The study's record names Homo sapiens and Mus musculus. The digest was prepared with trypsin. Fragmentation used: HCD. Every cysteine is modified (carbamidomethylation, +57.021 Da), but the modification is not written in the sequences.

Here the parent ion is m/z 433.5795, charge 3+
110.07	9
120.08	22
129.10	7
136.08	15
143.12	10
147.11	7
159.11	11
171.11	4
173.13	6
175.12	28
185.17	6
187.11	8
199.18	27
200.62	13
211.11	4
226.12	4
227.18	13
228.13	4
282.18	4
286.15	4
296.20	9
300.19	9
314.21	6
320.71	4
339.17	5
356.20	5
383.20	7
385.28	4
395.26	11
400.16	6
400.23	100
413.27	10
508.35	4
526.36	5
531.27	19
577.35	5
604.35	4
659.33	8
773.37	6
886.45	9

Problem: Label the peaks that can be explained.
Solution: 175.12 y1 | 400.23 y3 | 200.62 y3^2 | 531.27 y4 | 659.33 y5 | 773.37 y6 | 886.45 y7 | 227.18 b2 | 314.21 b3 | 413.27 b4 | 526.36 b5 | 286.15 y2-NH3 | 383.20 y3-NH3 | 296.20 b3-H2O | 395.26 b4-H2O | 508.35 b5-H2O | 199.18 a2 | 385.28 a4 | 159.11 internal SV-CO | 187.11 internal SV | 226.12 internal PQ | 228.13 internal LN | 282.18 internal LSV-H2O | 300.19 internal LSV

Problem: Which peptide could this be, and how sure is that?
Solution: LLSVLNQMPQR [very strong, 99%]

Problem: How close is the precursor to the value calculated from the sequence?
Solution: Theoretical m/z = 433.5798, thus error = -0.7 ppm.